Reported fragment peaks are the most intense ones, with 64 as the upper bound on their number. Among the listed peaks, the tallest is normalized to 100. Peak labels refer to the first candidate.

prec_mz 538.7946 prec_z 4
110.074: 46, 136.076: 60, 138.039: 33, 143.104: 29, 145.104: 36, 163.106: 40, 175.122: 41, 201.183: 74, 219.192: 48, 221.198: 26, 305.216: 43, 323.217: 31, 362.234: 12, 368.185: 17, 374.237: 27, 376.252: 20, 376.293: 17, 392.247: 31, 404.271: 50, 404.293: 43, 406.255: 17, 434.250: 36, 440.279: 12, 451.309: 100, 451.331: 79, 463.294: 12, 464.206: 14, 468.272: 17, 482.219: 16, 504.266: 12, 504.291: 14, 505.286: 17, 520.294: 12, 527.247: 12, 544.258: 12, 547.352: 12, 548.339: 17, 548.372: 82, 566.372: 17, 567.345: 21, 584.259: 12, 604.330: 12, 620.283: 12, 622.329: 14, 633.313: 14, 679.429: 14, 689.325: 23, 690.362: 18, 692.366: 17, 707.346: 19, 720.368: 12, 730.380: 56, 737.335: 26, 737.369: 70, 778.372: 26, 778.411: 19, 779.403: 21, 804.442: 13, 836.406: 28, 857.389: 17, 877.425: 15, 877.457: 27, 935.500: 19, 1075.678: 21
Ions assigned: 451.31 -> y_1 +K(+304.21); 548.37 -> y_2 +P; 434.25 -> b_1 +(+304.21)-E; 505.29 -> b_2 +A; 707.35 -> b_4 +DS; 778.37 -> b_5 +A; 877.46 -> b_6 +V; 689.33 -> b_4-H2O; 406.26 -> a_1
Plausible peptides:
- (+304.21)-EADSAVSQQEAALPK(+304.21) 0.90
PTMs: an iTRAQ 8-plex tag on the N-terminus and an iTRAQ 8-plex tag on K15 | Mass error: -6.5 ppm | Intensity explained: 20% | Bond coverage: 7 of 14 | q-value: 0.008 | Measured neutral mass: 2151.149 Da

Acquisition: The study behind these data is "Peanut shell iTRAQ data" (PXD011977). This one is from Arachis hypogaea. Sample details: run type: fraction series; material: shell; extract: high-pH reversed-phase peptide fraction; itraq channels: mixed treatment conditions. Proteins were subjected to digestion with trypsin. The peptides were measured on TripleTOF 5600.